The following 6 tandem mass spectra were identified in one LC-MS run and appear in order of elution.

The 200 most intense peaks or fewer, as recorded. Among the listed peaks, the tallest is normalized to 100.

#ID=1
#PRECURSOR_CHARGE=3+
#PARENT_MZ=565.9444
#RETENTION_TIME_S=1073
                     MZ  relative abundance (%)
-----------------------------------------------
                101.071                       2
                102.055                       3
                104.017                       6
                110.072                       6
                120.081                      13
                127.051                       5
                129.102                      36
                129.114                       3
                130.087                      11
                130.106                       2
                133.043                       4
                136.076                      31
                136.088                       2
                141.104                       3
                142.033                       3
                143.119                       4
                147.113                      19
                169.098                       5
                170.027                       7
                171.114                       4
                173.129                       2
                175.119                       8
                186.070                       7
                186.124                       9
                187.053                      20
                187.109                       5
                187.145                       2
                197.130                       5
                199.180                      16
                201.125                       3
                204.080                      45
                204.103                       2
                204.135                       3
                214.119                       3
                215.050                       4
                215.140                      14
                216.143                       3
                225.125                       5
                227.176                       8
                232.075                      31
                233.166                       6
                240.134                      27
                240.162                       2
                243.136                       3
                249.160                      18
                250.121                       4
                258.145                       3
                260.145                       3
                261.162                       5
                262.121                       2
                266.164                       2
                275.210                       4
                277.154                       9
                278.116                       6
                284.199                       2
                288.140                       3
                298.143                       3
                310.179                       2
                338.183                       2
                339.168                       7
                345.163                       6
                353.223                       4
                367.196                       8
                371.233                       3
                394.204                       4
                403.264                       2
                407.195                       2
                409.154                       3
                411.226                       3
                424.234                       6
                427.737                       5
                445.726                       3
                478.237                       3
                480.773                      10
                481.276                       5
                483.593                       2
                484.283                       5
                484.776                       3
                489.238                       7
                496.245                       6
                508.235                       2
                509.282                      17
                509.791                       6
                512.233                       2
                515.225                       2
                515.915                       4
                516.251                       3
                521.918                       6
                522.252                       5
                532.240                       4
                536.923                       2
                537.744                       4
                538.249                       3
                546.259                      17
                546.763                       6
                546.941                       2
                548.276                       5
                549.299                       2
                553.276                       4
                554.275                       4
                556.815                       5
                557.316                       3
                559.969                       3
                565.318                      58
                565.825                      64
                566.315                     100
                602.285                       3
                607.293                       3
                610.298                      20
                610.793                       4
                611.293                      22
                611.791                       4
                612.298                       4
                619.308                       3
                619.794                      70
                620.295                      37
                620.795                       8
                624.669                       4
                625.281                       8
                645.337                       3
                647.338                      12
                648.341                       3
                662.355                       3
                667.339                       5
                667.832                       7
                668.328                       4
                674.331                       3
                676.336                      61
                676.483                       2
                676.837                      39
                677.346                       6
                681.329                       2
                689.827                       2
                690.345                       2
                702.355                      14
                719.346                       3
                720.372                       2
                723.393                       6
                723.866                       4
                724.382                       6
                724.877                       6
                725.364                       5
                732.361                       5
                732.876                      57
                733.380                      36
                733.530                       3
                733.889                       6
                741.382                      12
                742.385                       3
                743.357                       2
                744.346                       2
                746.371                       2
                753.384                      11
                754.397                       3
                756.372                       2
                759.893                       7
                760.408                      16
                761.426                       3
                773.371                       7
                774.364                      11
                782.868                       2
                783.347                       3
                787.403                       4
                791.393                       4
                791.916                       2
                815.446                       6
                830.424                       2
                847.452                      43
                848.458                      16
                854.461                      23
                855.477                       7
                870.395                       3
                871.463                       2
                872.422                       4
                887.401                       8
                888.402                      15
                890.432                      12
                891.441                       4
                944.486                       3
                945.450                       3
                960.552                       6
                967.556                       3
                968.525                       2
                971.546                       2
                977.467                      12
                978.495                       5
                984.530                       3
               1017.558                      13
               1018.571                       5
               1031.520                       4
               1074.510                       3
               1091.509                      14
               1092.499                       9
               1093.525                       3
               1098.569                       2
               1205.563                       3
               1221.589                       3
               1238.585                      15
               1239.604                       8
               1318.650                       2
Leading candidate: GC[+71.0371]LIFNSHKEEGYK - 90%
Fragment assignments: 102.055 -> immonium E, 110.072 -> immonium H, 120.081 -> immonium F, 129.102 -> y1-H2O, 130.087 -> y1-NH3, 130.106 -> y1-H2O iso1, 136.076 -> immonium Y, 147.113 -> y1, 199.180 -> int LI-CO, 204.080 -> a2, 227.176 -> int LI, 232.075 -> b2, 233.166 -> int IF-CO, 240.134 -> int KE-H2O, 258.145 -> int KE, 261.162 -> int IF, 288.140 -> int C[+71.0371]L, 310.179 -> y2, 345.163 -> b3, 367.196 -> y3, 445.726 -> y7^2+, 489.238 -> y8^2+, 496.245 -> y4, 537.744 -> y9-NH3^2+, 538.249 -> y9-NH3^2+ iso1, 546.259 -> y9^2+, 546.763 -> y9^2+ iso1, 619.794 -> y10^2+, 620.295 -> y10^2+ iso1, 620.795 -> y10^2+ iso2, 625.281 -> y5, 676.336 -> y11^2+, 676.837 -> y11^2+ iso1, 719.346 -> b6, 723.866 -> y12-H2O^2+, 732.876 -> y12^2+, 733.380 -> y12^2+ iso1, 753.384 -> y6, 872.422 -> y7-H2O, 890.432 -> y7, 891.441 -> y7 iso1, 977.467 -> y8, 1091.509 -> y9, 1238.585 -> y10
Probably co-isolated: LGISIDEQKK, 2+, precursor 565.83. Ions: 171.114 -> b2, 275.210 -> y2, 284.199 -> b3, 403.264 -> y3, 647.338 -> y5, 847.452 -> y7, 984.530 -> b9, 1017.558 -> y9

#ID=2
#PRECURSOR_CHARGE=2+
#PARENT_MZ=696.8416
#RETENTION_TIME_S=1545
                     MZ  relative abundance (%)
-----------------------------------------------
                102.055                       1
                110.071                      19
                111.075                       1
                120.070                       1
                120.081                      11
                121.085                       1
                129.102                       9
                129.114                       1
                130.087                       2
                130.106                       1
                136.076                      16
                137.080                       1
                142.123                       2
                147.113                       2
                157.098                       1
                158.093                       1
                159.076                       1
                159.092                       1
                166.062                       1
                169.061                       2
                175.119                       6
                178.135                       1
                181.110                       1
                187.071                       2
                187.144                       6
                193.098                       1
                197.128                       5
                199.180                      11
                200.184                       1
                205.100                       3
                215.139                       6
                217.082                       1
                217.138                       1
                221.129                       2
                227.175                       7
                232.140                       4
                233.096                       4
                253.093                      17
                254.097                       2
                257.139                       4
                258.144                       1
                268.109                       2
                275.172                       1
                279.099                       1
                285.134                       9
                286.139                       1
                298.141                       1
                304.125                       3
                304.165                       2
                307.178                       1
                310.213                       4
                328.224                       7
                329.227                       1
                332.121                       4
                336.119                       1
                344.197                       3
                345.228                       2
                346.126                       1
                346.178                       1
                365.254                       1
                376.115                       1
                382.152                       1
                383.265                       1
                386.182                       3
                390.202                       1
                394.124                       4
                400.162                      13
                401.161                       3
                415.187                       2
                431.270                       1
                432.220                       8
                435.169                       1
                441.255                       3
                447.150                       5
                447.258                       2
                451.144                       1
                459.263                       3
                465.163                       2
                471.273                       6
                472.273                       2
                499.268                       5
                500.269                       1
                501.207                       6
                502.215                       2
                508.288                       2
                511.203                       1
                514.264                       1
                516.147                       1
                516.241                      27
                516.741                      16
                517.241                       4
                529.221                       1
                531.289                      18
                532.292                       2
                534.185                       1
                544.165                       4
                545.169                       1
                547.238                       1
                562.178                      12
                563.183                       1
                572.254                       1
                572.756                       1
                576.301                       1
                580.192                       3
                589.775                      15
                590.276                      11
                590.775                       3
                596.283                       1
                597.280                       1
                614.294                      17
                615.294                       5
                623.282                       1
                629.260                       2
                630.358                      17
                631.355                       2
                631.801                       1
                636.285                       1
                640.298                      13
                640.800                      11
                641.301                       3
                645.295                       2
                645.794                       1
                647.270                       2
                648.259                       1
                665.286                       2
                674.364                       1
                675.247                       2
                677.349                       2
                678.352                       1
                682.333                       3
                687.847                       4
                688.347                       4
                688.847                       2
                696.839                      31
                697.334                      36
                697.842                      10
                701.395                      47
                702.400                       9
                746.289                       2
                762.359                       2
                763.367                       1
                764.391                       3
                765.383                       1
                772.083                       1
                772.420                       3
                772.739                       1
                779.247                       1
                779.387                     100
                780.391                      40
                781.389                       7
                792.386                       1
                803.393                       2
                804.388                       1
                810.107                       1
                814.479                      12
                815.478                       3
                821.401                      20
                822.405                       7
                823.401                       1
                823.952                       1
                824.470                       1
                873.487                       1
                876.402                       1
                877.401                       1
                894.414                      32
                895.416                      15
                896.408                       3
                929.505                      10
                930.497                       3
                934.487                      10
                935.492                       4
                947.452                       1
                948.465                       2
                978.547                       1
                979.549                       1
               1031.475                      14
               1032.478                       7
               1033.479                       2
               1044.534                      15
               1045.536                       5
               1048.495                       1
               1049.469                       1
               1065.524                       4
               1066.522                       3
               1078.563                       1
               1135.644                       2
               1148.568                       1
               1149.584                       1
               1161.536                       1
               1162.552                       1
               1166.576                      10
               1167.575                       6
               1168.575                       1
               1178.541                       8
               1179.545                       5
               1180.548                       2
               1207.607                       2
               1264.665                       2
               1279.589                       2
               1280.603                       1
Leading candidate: ITFHDPC[+71.0371]YLGR - 90%
Fragment assignments: 110.071 -> immonium H, 111.075 -> immonium H iso1, 120.081 -> immonium F, 121.085 -> immonium F iso1, 129.114 -> immonium R, 136.076 -> immonium Y, 137.080 -> immonium Y iso1, 158.093 -> y1-NH3, 175.119 -> y1, 187.144 -> a2, 197.128 -> b2-H2O, 215.139 -> b2, 232.140 -> y2, 253.093 -> int HD, 254.097 -> int HD iso1, 257.139 -> int FH-CO, 258.144 -> int FH-CO iso1, 285.134 -> int FH, 286.139 -> int FH iso1, 344.197 -> b3-H2O, 345.228 -> y3, 386.182 -> int TFH, 390.202 -> y6^2+, 400.162 -> int FHD, 435.169 -> int PC[+71.0371]Y, 471.273 -> a4, 472.273 -> a4 iso1, 499.268 -> b4, 500.269 -> b4 iso1, 501.207 -> int TFHD, 502.215 -> int TFHD iso1, 508.288 -> y4, 516.241 -> y8^2+, 516.741 -> y8^2+ iso1, 517.241 -> y8^2+ iso2, 589.775 -> y9^2+, 590.276 -> y9^2+ iso1, 590.775 -> y9^2+ iso2, 596.283 -> b5-H2O, 614.294 -> b5, 615.294 -> b5 iso1, 640.298 -> y10^2+, 640.800 -> y10^2+ iso1, 641.301 -> y10^2+ iso2, 682.333 -> y5, 696.839 -> precursor^2+, 762.359 -> y6-NH3, 763.367 -> y6-NH3 iso1, 779.387 -> y6, 780.391 -> y6 iso1, 781.389 -> y6 iso2, 876.402 -> y7-H2O, 894.414 -> y7, 895.416 -> y7 iso1, 1031.475 -> y8, 1032.478 -> y8 iso1, 1033.479 -> y8 iso2, 1161.536 -> b9, 1178.541 -> y9, 1179.545 -> y9 iso1, 1180.548 -> y9 iso2, 1279.589 -> y10, 1280.603 -> y10 iso1

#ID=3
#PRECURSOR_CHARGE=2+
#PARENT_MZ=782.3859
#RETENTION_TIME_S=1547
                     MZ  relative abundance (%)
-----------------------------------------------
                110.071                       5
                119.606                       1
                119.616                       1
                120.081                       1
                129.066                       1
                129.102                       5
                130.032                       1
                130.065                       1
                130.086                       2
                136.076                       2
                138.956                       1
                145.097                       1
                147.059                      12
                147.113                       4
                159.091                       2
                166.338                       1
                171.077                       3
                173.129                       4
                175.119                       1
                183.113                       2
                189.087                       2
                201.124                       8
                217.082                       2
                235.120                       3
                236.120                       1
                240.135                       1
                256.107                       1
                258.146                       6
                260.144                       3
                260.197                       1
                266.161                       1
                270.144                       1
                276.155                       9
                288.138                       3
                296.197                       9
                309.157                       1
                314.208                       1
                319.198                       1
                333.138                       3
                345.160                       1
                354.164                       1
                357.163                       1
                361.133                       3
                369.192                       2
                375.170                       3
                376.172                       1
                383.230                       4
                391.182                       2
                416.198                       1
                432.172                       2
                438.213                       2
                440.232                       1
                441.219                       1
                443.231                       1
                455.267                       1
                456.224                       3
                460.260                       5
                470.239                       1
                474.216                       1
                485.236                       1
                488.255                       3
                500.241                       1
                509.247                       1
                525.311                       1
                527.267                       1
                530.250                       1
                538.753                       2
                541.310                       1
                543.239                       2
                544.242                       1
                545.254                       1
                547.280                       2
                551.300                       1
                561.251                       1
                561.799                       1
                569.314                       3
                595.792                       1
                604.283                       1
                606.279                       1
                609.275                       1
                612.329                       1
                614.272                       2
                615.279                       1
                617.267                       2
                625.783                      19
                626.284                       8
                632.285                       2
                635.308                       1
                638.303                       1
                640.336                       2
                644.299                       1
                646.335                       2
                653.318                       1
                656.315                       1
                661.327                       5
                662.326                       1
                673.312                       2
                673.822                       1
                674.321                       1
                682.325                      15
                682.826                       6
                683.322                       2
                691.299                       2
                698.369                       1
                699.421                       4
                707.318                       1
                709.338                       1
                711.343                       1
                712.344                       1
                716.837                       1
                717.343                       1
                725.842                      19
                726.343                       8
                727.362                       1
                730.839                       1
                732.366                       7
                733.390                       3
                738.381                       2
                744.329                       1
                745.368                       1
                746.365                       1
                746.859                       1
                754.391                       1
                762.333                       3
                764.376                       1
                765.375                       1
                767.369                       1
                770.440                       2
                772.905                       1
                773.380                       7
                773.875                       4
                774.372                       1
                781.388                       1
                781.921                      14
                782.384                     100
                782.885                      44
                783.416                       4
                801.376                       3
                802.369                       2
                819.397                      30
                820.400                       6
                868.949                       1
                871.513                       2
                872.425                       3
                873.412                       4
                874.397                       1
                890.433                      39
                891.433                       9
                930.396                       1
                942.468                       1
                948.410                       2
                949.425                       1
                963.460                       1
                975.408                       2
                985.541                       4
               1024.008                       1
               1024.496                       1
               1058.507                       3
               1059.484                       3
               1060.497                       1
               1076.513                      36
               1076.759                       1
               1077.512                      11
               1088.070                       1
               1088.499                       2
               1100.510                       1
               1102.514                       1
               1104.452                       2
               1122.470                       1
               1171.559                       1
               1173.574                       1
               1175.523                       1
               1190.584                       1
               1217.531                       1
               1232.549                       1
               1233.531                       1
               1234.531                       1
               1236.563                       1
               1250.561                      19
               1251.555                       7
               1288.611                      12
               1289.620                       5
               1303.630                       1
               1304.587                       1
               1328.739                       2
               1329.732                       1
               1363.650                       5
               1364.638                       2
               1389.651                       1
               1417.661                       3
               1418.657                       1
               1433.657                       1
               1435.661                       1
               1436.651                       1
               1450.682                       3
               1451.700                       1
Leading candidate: ISLC[+71.0371]WASANRDEK - 90%
Fragment assignments: 129.102 -> y1-H2O, 130.086 -> y1-NH3, 147.113 -> y1, 159.091 -> immonium W, 173.129 -> a2, 183.113 -> b2-H2O, 201.124 -> b2, 258.146 -> y2-H2O, 260.144 -> int LC[+71.0371]-CO, 276.155 -> y2, 288.138 -> int LC[+71.0371], 296.197 -> b3-H2O, 314.208 -> b3, 333.138 -> int C[+71.0371]W-CO, 361.133 -> int C[+71.0371]W, 375.170 -> int SLC[+71.0371], 376.172 -> int SLC[+71.0371] iso1, 391.182 -> y3, 432.172 -> int C[+71.0371]WA, 460.260 -> a4, 470.239 -> b4-H2O, 474.216 -> int LC[+71.0371]W, 488.255 -> b4, 545.254 -> int LC[+71.0371]WA, 547.280 -> y4, 561.251 -> int SLC[+71.0371]W, 617.267 -> y10-NH3^2+, 625.783 -> y10^2+, 626.284 -> y10^2+ iso1, 644.299 -> y5-NH3, 661.327 -> y5, 662.326 -> y5 iso1, 682.325 -> y11^2+, 682.826 -> y11^2+ iso1, 683.322 -> y11^2+ iso2, 716.837 -> y12-H2O^2+, 717.343 -> y12-H2O^2+ iso1, 725.842 -> y12^2+, 726.343 -> y12^2+ iso1, 727.362 -> b6-H2O, 732.366 -> y6, 745.368 -> b6, 746.365 -> b6 iso1, 773.380 -> precursor-H2O^2+, 773.875 -> precursor-H2O^2+ iso1, 774.372 -> precursor-H2O^2+ iso2, 782.384 -> precursor^2+, 782.885 -> precursor^2+ iso1, 802.369 -> y7-NH3, 819.397 -> y7, 820.400 -> y7 iso1, 872.425 -> y8-H2O, 873.412 -> y8-NH3, 890.433 -> y8, 891.433 -> y8 iso1, 1058.507 -> y9-H2O, 1059.484 -> y9-NH3, 1060.497 -> y9-NH3 iso1, 1076.513 -> y9, 1077.512 -> y9 iso1, 1173.574 -> b10, 1232.549 -> y10-H2O, 1233.531 -> y10-NH3, 1234.531 -> y10-NH3 iso1, 1250.561 -> y10, 1251.555 -> y10 iso1, 1288.611 -> b11, 1289.620 -> b11 iso1, 1363.650 -> y11, 1389.651 -> a12, 1417.661 -> b12, 1418.657 -> b12 iso1, 1433.657 -> y12-NH3, 1450.682 -> y12

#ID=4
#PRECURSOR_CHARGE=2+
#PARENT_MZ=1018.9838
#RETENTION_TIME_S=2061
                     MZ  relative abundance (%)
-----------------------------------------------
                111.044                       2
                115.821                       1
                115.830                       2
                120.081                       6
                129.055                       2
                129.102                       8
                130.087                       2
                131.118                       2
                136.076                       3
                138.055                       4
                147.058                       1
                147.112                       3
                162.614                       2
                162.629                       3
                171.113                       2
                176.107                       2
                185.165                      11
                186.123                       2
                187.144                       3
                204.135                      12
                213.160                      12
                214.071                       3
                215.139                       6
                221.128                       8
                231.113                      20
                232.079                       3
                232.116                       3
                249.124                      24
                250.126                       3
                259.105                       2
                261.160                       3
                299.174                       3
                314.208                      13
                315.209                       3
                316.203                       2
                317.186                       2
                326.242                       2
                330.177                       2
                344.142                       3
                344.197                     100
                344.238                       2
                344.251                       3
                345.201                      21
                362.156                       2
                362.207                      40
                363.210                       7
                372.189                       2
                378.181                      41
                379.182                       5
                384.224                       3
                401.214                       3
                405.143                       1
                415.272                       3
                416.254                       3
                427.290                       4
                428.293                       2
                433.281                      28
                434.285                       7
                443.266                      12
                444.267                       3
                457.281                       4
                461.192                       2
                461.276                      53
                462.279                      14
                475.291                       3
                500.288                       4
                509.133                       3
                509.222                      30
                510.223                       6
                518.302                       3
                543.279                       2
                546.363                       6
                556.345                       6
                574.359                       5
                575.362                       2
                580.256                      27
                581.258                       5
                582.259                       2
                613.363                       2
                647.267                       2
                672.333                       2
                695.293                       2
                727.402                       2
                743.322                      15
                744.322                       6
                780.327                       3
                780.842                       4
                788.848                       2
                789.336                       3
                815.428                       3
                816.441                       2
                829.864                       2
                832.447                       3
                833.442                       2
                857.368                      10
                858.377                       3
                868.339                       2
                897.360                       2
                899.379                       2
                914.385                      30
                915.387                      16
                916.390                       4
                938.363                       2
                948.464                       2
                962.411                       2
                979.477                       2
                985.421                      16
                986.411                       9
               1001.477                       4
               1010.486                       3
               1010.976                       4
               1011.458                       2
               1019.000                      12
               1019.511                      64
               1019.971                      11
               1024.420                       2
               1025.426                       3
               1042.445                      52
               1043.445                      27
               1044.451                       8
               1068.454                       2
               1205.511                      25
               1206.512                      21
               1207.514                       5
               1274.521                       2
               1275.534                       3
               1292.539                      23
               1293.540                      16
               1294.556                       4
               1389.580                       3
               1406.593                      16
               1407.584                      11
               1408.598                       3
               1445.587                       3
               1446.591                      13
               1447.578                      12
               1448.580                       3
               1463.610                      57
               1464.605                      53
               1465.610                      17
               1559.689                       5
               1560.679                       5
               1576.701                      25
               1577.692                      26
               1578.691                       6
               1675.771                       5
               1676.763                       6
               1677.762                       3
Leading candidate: FTIVIGNSYGAGNYAMC[+71.0371]GK - 90%
Fragment assignments: 120.081 -> immonium F, 129.102 -> y1-H2O, 130.087 -> y1-NH3, 136.076 -> immonium Y, 147.112 -> y1, 171.113 -> int IG, 185.165 -> int IV-CO, 186.123 -> y2-H2O, 187.144 -> int TI-CO, 204.135 -> y2, 213.160 -> int IV, 215.139 -> int TI, 221.128 -> a2, 231.113 -> b2-H2O, 232.116 -> b2-H2O iso1, 249.124 -> b2, 250.126 -> b2 iso1, 259.105 -> int GNS, 314.208 -> int TIV, 315.209 -> int TIV iso1, 326.242 -> int IVI, 344.197 -> b3-H2O, 345.201 -> b3-H2O iso1, 362.207 -> b3, 363.210 -> b3 iso1, 372.189 -> int IGNS, 378.181 -> y3, 379.182 -> y3 iso1, 384.224 -> int VIGN, 427.290 -> int TIVI, 428.293 -> int TIVI iso1, 433.281 -> a4, 434.285 -> a4 iso1, 443.266 -> b4-H2O, 444.267 -> b4-H2O iso1, 461.276 -> b4, 462.279 -> b4 iso1, 509.222 -> y4, 510.223 -> y4 iso1, 546.363 -> a5, 556.345 -> b5-H2O, 574.359 -> b5, 575.362 -> b5 iso1, 580.256 -> y5, 581.258 -> y5 iso1, 582.259 -> y5 iso2, 743.322 -> y6, 744.322 -> y6 iso1, 780.327 -> y15-NH3^2+, 788.848 -> y15^2+, 815.428 -> b8-NH3, 829.864 -> y16-NH3^2+, 857.368 -> y7, 858.377 -> y7 iso1, 897.360 -> y8-NH3, 914.385 -> y8, 915.387 -> y8 iso1, 916.390 -> y8 iso2, 985.421 -> y9, 1025.426 -> y10-NH3, 1042.445 -> y10, 1043.445 -> y10 iso1, 1044.451 -> y10 iso2, 1205.511 -> y11, 1206.512 -> y11 iso1, 1207.514 -> y11 iso2, 1274.521 -> y12-H2O, 1275.534 -> y12-H2O iso1, 1292.539 -> y12, 1293.540 -> y12 iso1, 1406.593 -> y13, 1445.587 -> y14-H2O, 1446.591 -> y14-NH3, 1463.610 -> y14, 1464.605 -> y14 iso1, 1465.610 -> y14 iso2, 1576.701 -> y15, 1577.692 -> y15 iso1, 1578.691 -> y15 iso2, 1675.771 -> y16, 1676.763 -> y16 iso1, 1677.762 -> y16 iso2

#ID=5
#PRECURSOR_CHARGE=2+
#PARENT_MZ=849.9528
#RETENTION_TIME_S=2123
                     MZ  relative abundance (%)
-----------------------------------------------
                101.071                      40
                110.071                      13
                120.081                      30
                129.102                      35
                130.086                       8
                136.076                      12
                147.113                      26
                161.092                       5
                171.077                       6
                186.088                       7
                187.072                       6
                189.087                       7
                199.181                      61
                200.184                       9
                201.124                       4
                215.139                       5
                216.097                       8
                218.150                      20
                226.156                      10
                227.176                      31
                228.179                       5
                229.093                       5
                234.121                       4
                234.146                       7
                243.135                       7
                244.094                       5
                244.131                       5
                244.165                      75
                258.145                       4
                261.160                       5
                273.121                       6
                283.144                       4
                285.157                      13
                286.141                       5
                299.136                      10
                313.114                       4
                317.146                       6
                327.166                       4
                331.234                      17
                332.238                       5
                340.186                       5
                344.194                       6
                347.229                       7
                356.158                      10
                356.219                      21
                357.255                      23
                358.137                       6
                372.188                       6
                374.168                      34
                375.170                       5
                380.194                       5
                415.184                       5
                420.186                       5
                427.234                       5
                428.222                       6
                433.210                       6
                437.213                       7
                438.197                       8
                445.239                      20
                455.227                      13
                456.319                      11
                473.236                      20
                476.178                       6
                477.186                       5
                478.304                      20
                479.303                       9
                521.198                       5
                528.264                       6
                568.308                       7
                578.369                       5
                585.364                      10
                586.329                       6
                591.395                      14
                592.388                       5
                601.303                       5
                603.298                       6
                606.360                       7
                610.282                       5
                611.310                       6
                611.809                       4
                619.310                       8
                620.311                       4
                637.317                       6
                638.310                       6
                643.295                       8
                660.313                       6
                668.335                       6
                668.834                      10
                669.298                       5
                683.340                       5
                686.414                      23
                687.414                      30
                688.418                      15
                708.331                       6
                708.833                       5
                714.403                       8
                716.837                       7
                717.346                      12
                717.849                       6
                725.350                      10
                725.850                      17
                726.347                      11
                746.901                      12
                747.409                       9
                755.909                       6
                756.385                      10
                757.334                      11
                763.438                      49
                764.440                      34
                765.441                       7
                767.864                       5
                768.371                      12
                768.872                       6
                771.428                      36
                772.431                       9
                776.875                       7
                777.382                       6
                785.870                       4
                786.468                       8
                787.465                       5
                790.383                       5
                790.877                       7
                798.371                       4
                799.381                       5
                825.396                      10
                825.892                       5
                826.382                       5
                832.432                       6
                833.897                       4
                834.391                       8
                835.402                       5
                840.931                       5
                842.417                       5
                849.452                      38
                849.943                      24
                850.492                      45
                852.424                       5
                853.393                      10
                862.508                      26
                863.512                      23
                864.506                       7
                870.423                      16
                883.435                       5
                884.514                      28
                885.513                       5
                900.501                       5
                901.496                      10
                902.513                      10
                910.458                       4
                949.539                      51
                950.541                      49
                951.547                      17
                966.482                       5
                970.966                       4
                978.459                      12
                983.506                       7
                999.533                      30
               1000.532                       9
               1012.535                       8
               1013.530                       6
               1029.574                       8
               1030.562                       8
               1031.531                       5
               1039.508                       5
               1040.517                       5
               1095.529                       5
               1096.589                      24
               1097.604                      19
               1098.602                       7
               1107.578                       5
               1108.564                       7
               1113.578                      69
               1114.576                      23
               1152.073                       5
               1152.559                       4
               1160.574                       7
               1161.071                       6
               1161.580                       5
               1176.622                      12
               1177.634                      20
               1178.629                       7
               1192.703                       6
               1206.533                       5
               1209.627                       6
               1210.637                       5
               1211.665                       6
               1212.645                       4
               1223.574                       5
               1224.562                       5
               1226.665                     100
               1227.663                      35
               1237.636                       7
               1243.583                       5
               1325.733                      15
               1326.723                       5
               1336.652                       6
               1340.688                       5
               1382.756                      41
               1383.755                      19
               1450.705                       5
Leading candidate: TSQGVLNDLGEEVLPK - 99%
Fragment assignments: 101.071 -> immonium Q, 129.102 -> y1-H2O, 130.086 -> y1-NH3, 147.113 -> y1, 161.092 -> a2, 171.077 -> b2-H2O, 189.087 -> b2, 226.156 -> y2-H2O, 244.165 -> y2, 273.121 -> int SQG, 285.157 -> int QGV, 286.141 -> int DLG, 299.136 -> b3-H2O, 317.146 -> b3, 356.158 -> b4-H2O, 357.255 -> y3, 372.188 -> int SQGV, 374.168 -> b4, 375.170 -> b4 iso1, 415.184 -> int DLGE, 445.239 -> a5, 455.227 -> b5-H2O, 456.319 -> y4, 473.236 -> b5, 568.308 -> b6-H2O, 585.364 -> y5, 683.340 -> b7-NH3, 714.403 -> y6, 746.901 -> y14-H2O^2+, 747.409 -> y14-H2O^2+ iso1, 755.909 -> y14^2+, 771.428 -> y7, 772.431 -> y7 iso1, 798.371 -> b8-NH3, 884.514 -> y8, 885.513 -> y8 iso1, 910.458 -> b9-H2O, 999.533 -> y9, 1000.532 -> y9 iso1, 1113.578 -> y10, 1114.576 -> y10 iso1, 1209.627 -> y11-NH3, 1210.637 -> y11-NH3 iso1, 1226.665 -> y11, 1227.663 -> y11 iso1, 1243.583 -> b12, 1325.733 -> y12, 1382.756 -> y13, 1383.755 -> y13 iso1
Probably co-isolated: LIELHKEEDNNNFSVGDIFLAK, 3+, precursor 849.10. Ions: 218.150 -> y2, 227.176 -> b2, 331.234 -> y3, 356.219 -> b3, 478.304 -> y4, 606.360 -> b5, 763.438 -> y7, 862.508 -> y8, 949.539 -> y9

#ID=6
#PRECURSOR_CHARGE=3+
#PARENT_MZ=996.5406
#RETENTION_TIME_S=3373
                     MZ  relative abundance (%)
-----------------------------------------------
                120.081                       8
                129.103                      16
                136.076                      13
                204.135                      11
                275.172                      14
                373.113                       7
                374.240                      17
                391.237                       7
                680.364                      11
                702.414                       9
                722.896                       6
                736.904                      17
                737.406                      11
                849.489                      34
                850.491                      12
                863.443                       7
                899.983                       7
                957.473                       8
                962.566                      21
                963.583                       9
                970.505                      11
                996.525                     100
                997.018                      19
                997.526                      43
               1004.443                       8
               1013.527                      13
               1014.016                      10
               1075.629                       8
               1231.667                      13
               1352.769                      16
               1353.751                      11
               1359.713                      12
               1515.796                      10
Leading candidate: GSVSTGFRAPSLAQLYYNLIFTNIVAGK - 90%
Fragment assignments: 120.081 -> immonium F, 129.103 -> y1-H2O, 136.076 -> immonium Y, 204.135 -> y2, 275.172 -> y3, 374.240 -> y4, 680.364 -> b14^2+, 702.414 -> y7, 736.904 -> b15^2+, 737.406 -> b15^2+ iso1, 849.489 -> y8, 850.491 -> y8 iso1, 863.443 -> b9, 899.983 -> b17^2+, 962.566 -> y9, 1013.527 -> b19^2+, 1231.667 -> b13, 1352.769 -> y12, 1359.713 -> b14

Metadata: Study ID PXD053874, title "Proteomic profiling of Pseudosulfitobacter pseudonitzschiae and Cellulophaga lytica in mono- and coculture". Species in the dataset: Cellulophaga lytica and Pseudosulfitobacter pseudonitzschiae. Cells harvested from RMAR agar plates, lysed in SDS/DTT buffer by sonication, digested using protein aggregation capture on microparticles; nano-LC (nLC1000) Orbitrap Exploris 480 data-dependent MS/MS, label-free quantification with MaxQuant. Conditions of this sample: material: cells from agar colonies; medium: RMAR agar (1.2% agar). Digestion protease: trypsin. Acquisition: HCD on Orbitrap Exploris 480.